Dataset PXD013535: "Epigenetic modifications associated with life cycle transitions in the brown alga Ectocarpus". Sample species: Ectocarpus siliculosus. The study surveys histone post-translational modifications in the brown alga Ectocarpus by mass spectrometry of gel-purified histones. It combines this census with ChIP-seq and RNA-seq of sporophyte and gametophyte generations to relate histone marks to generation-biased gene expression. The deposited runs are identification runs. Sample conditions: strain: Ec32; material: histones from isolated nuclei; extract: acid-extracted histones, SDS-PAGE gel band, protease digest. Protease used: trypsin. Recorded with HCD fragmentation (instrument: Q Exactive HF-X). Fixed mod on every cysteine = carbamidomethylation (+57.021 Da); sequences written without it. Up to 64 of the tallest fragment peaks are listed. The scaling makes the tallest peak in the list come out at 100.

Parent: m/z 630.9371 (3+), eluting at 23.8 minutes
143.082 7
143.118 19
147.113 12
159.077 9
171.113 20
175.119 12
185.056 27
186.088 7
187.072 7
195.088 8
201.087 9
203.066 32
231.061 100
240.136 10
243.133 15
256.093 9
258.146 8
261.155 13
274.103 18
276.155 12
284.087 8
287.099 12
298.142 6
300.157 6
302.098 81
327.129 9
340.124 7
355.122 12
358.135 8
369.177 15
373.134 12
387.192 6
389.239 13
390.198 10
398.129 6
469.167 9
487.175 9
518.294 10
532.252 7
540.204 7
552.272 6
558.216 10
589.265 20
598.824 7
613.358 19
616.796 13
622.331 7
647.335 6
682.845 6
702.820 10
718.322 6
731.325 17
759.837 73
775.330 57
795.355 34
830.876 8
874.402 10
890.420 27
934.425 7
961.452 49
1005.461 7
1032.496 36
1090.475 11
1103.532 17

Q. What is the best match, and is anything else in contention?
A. DDAAGGGDEAAADGAEKEGGK
Estimated probability: 0.99

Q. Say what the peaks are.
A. 231.061 is b(2) | 302.098 is b(3) | 759.837 is y(17)++ | 961.452 is y(10) | 1032.496 is y(11) | 795.355 is y(18)++ | 203.066 is a(2) | 890.420 is y(9) | 274.103 is a(3) | 1103.532 is y(12) | 731.325 is y(16)++ | 261.155 is y(3) | 616.796 is y(13)++ | 147.113 is y(1) | 355.122 is b(4)-H2O | 373.134 is b(4) | 287.099 is int GGGD | 518.294 is y(5) | 390.198 is y(4) | 240.136 is int EK-H2O | 702.820 is y(15)++ | 201.087 is int EA | 487.175 is b(6) | 159.077 is int DA-CO | 469.167 is b(6)-H2O | 830.876 is y(19)++ | 284.087 is b(3)-H2O | 258.146 is int EK | 187.072 is int DA | 186.088 is int AGG | 143.082 is int AA | 552.272 is y(12)++ | 647.335 is y(6)